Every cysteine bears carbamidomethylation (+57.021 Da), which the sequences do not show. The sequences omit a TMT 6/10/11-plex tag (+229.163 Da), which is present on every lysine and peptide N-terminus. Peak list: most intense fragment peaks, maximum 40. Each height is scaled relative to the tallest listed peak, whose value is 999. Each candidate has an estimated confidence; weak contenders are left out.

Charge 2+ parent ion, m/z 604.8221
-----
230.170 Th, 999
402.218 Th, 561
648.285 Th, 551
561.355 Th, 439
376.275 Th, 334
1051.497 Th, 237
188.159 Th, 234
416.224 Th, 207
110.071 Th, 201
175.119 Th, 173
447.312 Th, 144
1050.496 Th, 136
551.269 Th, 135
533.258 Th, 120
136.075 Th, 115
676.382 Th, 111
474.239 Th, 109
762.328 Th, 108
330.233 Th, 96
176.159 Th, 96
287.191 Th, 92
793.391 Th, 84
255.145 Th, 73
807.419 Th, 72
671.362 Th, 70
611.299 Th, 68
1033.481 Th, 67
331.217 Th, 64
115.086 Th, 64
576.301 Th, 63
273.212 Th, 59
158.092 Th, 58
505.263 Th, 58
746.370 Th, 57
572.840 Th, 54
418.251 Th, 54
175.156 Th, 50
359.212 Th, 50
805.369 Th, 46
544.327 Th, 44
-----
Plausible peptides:
#1 GDMN[Deamidated]NAK, very high
Molecular formula: C44[13C]8H87N11[15N]2O17S
Calculated mass: 1207.6273 Da
Precursor error: +2.0 ppm
Intensity explained: 57%
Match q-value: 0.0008
Source protein: Cleavage stimulation factor subunit 3 (CSTF3, Q12996)
Organism: Homo sapiens
Measured neutral mass: 1207.630 Da
Peak identities:
230.170: intact tag
402.218: b2
648.285: b4
561.355: y3
376.275: y1
447.312: y2
533.258: b3
676.382: y4
762.328: b5
287.191: b1
807.419: y5
505.263: a3
544.327: y3-NH3

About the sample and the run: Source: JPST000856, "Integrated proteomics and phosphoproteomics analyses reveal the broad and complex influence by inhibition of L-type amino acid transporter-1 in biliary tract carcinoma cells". The analysed material came from Homo sapiens. The protease used was trypsin. Run on Q Exactive.